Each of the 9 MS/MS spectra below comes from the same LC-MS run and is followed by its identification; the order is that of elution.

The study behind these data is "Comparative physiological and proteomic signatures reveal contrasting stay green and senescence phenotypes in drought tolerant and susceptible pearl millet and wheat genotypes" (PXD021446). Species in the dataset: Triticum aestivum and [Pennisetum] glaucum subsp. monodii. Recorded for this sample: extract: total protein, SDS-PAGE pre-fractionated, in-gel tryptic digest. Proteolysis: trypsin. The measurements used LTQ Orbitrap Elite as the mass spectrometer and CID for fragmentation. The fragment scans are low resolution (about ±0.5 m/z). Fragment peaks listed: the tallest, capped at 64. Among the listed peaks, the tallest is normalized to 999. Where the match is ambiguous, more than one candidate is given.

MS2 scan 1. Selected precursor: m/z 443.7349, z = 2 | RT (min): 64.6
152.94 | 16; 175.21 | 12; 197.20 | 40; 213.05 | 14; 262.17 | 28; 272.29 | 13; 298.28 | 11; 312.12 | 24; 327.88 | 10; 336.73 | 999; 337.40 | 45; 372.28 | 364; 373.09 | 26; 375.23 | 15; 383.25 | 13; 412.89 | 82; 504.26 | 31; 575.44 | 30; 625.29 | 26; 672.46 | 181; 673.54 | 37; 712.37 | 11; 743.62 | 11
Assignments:
  197.20 b2-H2O
  262.17 y2
  312.12 b3
  336.73 y6²⁺
  372.28 y7²⁺
  375.23 y3
  383.25 b4
  504.26 y4
  575.44 y5
  625.29 b6
  672.46 y6
  673.54 y6 13C
  712.37 b7
Possible sequences:
  (+42.01)-TAPAELSR 0.99

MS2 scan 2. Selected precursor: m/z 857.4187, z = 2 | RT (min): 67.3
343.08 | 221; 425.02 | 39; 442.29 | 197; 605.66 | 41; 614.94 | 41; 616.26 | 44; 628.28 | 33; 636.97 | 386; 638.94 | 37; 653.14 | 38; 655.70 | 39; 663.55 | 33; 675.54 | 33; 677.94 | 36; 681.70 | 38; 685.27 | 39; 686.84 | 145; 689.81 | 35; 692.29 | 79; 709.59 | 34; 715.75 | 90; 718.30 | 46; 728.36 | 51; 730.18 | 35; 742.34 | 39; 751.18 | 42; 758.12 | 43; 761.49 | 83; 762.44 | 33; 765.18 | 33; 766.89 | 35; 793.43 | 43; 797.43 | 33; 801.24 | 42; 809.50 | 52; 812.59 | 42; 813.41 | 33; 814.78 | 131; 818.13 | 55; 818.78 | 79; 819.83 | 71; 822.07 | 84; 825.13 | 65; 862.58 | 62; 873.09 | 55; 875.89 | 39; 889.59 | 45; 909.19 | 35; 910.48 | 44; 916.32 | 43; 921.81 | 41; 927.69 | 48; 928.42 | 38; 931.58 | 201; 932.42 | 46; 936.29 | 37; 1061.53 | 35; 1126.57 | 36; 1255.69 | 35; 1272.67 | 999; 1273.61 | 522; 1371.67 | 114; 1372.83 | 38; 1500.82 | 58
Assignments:
  343.08 b3
  442.29 b4
  636.97 y12²⁺
  686.84 y13²⁺
  931.58 y9
  932.42 y9 13C
  1126.57 b11
  1272.67 y12
  1273.61 y12 13C
  1371.67 y13
  1372.83 y13 13C
  1500.82 y14
Possible sequences:
  NVEVPDEGTNAEQLAK 0.90

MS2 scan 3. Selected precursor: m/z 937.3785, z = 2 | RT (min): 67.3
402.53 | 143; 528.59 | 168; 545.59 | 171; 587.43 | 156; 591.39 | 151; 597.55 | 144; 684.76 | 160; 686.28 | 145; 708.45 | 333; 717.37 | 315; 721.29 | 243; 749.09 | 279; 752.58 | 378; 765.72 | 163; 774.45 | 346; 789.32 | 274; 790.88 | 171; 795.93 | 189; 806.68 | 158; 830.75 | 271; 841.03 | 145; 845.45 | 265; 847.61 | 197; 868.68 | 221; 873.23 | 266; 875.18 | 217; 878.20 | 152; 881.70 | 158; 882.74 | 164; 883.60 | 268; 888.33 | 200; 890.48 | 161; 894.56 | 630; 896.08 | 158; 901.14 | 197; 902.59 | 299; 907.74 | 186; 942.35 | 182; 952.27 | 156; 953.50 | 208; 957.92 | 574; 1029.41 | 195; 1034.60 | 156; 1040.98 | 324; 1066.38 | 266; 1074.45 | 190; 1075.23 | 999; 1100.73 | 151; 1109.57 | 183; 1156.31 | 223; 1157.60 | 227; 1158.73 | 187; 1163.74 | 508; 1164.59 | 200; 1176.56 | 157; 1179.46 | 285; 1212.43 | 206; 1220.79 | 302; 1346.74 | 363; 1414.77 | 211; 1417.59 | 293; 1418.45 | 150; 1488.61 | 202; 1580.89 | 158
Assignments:
  528.59 b6
  587.43 a7
  597.55 b7-H2O
  717.37 y6
  774.45 y7
  845.45 y8
  883.60 b11-H2O
  902.59 y9
  1029.41 b13
  1100.73 b14
  1157.60 b15
  1158.73 b15 13C
  1346.74 y15
  1417.59 y16
  1418.45 y16 13C
  1488.61 y17
Possible sequences:
  NLSAAASGGGDAGAGSYGDEM(+15.99) 0.90

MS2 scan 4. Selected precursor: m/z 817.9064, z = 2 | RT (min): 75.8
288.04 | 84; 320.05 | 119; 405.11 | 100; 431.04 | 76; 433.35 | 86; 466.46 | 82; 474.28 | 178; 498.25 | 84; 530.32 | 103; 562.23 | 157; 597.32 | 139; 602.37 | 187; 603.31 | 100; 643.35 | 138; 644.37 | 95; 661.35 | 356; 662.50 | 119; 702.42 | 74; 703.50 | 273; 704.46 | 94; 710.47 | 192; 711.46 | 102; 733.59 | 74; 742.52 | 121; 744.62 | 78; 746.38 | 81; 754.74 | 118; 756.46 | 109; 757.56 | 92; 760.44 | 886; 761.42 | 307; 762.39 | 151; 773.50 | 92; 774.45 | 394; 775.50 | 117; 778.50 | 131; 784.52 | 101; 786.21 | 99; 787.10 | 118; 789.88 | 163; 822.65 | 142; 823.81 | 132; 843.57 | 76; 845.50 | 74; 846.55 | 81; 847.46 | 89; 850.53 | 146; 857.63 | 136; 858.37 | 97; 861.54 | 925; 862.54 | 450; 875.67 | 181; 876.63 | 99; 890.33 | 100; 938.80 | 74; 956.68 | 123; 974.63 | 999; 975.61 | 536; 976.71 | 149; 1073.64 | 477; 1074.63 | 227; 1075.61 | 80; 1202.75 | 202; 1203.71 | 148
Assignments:
  320.05 b3
  433.35 b4
  474.28 y4
  562.23 b5
  602.37 y5
  643.35 b6-H2O
  661.35 b6
  662.50 b6 13C
  703.50 y6
  704.46 y6 13C
  744.62 y14²⁺
  756.46 b7-H2O
  760.44 y7
  761.42 y7 13C
  774.45 b7
  775.50 b7 13C
  843.57 y8-H2O
  847.46 a8
  861.54 y8
  862.54 y8 13C
  974.63 y9
  975.61 y9 13C
  1073.64 y10
  1074.63 y10 13C
  1202.75 y11
  1203.71 y11 13C
Possible sequences:
  M(+15.99)GDIEVLTGTQGEIR 0.99

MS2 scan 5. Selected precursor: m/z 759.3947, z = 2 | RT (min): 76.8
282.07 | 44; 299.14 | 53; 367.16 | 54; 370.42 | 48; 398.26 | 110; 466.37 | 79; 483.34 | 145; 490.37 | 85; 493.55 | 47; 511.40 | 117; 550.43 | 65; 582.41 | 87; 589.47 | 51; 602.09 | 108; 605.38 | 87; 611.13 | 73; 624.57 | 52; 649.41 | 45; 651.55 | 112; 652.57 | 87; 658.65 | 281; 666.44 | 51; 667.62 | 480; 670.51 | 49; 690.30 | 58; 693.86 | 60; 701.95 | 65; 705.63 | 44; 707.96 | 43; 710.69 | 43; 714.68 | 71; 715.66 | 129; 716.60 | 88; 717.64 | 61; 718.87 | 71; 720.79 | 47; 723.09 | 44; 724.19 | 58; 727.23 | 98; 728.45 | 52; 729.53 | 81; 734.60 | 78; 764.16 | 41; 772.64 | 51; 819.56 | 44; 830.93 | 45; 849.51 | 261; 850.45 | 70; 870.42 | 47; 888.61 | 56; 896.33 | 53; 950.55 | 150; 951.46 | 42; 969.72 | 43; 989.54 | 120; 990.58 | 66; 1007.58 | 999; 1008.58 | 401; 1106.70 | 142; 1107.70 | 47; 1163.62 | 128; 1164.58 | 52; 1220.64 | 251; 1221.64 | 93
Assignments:
  483.34 a6
  490.37 y4
  511.40 b6
  550.43 b7-H2O
  582.41 y11²⁺
  602.09 y12-H2O²⁺
  605.38 y5
  651.55 b8-H2O
  667.62 y13²⁺
  849.51 y7
  850.45 y7 13C
  950.55 y8
  951.46 y8 13C
  989.54 y9-H2O
  1007.58 y9
  1008.58 y9 13C
  1106.70 y10
  1107.70 y10 13C
  1163.62 y11
  1164.58 y11 13C
  1220.64 y12
  1221.64 y12 13C
Possible sequences:
  LALGGVGTDEDTLTR 0.99

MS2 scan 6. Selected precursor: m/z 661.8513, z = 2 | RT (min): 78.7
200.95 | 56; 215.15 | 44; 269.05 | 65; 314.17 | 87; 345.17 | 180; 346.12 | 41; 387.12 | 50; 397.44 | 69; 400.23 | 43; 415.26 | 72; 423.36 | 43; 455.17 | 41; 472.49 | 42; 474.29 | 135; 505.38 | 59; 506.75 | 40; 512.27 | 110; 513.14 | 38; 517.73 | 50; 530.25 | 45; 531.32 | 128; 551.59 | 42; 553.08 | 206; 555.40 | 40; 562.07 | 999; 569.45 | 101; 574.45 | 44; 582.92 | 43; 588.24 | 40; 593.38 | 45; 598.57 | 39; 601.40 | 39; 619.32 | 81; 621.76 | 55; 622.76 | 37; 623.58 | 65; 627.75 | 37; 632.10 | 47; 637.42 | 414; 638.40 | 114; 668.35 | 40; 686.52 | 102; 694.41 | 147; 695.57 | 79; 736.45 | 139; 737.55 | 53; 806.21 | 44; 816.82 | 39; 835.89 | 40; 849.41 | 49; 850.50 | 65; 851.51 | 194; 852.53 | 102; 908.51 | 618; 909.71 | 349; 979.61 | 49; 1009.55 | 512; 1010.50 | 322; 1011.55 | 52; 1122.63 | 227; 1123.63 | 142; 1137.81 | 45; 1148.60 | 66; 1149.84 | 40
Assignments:
  314.17 b3
  345.17 y3
  415.26 b4
  474.29 y4
  505.38 y9²⁺
  553.08 y10-H2O²⁺
  562.07 y10²⁺
  569.45 b6-H2O
  619.32 y5-H2O
  637.42 y5
  638.40 y5 13C
  668.35 b7-H2O
  686.52 b7
  736.45 y6
  737.55 y6 13C
  849.41 b8
  851.51 y7
  852.53 y7 13C
  908.51 y8
  1009.55 y9
  1010.50 y9 13C
  1122.63 y10
  1123.63 y10 13C
  1148.60 b11
Possible sequences:
  SIITGDVYEGIR 0.99

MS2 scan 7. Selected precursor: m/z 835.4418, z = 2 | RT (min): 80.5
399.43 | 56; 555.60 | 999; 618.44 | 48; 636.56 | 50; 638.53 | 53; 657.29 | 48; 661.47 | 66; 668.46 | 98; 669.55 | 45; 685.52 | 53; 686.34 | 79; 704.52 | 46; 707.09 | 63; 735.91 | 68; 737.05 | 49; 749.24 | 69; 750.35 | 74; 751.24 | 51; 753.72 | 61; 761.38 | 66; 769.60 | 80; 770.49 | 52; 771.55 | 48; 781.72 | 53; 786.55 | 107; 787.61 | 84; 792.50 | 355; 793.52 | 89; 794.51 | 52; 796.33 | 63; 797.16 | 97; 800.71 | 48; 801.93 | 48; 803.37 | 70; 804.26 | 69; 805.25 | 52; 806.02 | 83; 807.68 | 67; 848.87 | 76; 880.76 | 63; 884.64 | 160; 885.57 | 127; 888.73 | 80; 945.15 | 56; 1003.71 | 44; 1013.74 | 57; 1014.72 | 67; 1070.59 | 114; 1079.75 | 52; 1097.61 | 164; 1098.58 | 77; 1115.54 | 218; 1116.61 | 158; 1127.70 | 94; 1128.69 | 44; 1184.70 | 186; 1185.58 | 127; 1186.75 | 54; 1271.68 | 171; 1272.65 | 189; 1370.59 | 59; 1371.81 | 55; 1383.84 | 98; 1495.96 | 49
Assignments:
  399.43 b4
  555.60 y5
  636.56 y13²⁺
  657.29 b8
  668.46 y6
  669.55 y6 13C
  769.60 y7
  786.55 b9
  884.64 y8
  1013.74 y9
  1070.59 y10
  1097.61 b12-H2O
  1098.58 b12-H2O 13C
  1115.54 b12
  1116.61 b12 13C
  1127.70 y11
  1128.69 y11 13C
  1184.70 y12
  1185.58 y12 13C
  1271.68 y13
  1495.96 b16
Possible sequences:
  AVEVSGGGEDTLPAVLR 0.99

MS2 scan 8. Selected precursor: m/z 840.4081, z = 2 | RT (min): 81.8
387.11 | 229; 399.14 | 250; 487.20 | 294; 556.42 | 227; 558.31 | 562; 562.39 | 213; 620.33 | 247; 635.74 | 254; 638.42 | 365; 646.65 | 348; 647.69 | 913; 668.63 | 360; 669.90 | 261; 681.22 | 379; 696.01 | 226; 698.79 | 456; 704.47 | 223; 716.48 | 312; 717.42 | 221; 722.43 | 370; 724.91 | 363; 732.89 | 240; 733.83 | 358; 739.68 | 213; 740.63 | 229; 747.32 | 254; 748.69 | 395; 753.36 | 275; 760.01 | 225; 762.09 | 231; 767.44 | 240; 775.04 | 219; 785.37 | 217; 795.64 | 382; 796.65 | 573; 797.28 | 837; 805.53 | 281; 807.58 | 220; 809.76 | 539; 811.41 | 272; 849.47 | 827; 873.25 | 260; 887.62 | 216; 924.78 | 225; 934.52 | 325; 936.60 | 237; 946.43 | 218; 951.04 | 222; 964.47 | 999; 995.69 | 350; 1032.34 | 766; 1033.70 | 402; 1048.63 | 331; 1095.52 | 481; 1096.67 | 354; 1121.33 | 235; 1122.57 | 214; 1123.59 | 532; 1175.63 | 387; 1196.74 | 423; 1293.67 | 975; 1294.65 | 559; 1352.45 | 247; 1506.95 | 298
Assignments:
  387.11 b4
  399.14 y3-NH3
  487.20 y4
  558.31 y5
  696.01 y13-H2O²⁺
  775.04 y15-H2O²⁺
  849.47 y8
  946.43 y9-H2O
  964.47 y9
  1095.52 y10
  1096.67 y10 13C
  1196.74 y11
  1293.67 y12
  1294.65 y12 13C
Possible sequences:
  IGTDPTMDSGFAAQLR 0.99

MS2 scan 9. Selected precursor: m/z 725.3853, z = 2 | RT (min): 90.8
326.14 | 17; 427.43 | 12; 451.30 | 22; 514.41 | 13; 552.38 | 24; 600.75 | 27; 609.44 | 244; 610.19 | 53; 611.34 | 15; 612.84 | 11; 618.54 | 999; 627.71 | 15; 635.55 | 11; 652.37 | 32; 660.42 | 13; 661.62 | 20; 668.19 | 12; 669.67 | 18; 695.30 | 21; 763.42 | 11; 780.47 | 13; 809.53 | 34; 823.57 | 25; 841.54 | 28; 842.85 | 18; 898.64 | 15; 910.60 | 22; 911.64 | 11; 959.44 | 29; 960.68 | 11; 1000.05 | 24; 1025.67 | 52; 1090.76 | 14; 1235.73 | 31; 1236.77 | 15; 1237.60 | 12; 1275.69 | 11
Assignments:
  451.30 y3
  552.38 y4
  609.44 y5
  618.54 y11²⁺
  809.53 y7
  823.57 b8-H2O
  841.54 b8
  910.60 y8
  911.64 y8 13C
  1025.67 y9
  1235.73 y11
  1236.77 y11 13C
Possible sequences:
  DVPLDTSLGTYIR 0.99